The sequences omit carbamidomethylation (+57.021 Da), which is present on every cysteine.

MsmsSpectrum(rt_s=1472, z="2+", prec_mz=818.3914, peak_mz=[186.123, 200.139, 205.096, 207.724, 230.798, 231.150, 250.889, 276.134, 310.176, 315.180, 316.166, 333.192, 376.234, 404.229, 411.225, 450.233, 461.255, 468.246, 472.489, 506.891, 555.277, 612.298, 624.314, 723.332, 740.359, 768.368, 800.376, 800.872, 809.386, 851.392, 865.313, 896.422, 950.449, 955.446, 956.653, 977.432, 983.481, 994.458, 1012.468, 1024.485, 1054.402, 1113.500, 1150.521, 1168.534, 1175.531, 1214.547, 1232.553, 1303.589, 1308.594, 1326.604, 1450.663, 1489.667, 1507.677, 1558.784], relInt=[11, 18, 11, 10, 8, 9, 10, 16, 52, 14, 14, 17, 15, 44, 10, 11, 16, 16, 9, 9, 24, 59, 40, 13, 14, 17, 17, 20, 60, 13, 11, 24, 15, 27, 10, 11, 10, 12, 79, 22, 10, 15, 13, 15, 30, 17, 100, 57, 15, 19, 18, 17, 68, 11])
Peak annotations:
1232.553,y12+
1012.468,y10+
1507.677,y15+
809.386,prec-H2O++
612.298,y6+
1303.589,y13+
310.176,y2+
404.229,b4+
624.314,b6+
1175.531,y11+
955.446,y9+
896.422,b9+
555.277,y5+
1024.485,b10+
1326.604,b14+
1450.663,y14+
333.192,b3+
1214.547,y12-H2O+
1489.667,b15+
768.368,b8+
276.134,GFA internal
461.255,b5+
468.246,y4+
1308.594,b14-H2O+
376.234,a4+
1168.534,b12+
740.359,y7+
316.166,b3-NH3+
315.180,b3-H2O+
1150.521,b12-H2O+
723.332,y7-NH3+
851.392,y8-NH3+
994.458,y10-H2O+
186.123,b2+
205.096,GF internal
450.233,y4-H2O+
411.225,y3+
Top hit: KGFAGYGSQQGSGTYK - 99%
Mods: none
Formula: C72H106N20O24
Theoretical neutral mass: 1634.7689 Da
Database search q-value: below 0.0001
From protein: Exocyst complex component Sec8 (CTHT_0061930, G0SE01)
Taxon: Chaetomium thermophilum
Measured neutral mass: 1634.768 Da

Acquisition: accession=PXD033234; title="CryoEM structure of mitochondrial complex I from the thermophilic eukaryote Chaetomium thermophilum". This one is from Thermochaetoides thermophila. Sample conditions: material: purified mitochondrial complex I. Digestion was done with trypsin. Fragment spectra were generated by HCD and measured on Orbitrap Fusion Lumos.